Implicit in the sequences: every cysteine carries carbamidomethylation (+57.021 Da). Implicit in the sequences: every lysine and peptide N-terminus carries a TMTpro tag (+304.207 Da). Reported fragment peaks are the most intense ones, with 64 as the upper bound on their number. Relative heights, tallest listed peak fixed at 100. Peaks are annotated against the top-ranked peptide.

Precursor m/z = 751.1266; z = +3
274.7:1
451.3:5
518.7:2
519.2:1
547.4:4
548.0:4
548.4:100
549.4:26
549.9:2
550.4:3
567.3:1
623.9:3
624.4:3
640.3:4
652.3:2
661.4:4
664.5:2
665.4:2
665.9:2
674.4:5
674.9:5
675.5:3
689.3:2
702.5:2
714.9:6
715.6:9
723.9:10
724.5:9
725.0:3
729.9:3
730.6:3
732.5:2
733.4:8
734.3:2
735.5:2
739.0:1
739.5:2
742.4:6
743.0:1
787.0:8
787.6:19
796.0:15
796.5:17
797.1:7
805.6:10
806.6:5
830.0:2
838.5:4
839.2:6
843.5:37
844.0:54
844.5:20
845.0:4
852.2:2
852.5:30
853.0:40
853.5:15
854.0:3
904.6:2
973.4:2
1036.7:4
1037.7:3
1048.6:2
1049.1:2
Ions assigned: 548.4 [y2], 853.0 [b13++], 843.5 [b13-H2O++], 549.4 [y2 isotope], 796.0 [b12++], 723.9 [b10++], 805.6 [y5], 787.0 [b12-H2O++], 451.3 [y1], 806.6 [y5 isotope], 674.4 [b9++], 1036.7 [b6], 730.6 [y4-H2O], 1037.7 [b6 isotope], 623.9 [b8++], 904.6 [y6]
Candidate: RLDLAYPLTVGSIPK (prob. 99%)
Modifications: only the fixed ones
Formula: C92[13C]14H177N21[15N]4O27
Calculated mass: 2250.3597 Da
Precursor error: -0.8 ppm
Cleavages seen: 7 of 14
Taxon: Homo sapiens
Observed mass: 2250.358 Da
Order taken from the database: R1-Y6, P7-L8, G11-S12

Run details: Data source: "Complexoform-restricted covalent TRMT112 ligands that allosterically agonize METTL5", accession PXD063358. The sample was prepared from Homo sapiens. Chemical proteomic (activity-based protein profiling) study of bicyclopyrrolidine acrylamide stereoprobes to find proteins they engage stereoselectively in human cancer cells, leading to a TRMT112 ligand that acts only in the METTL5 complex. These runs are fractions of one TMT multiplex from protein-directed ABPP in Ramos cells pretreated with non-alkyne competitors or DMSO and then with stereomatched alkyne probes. Peptides were produced with trypsin as the protease. Ion dissociation was performed by CID. Low-resolution MS/MS; allow 0.5 m/z on fragment masses.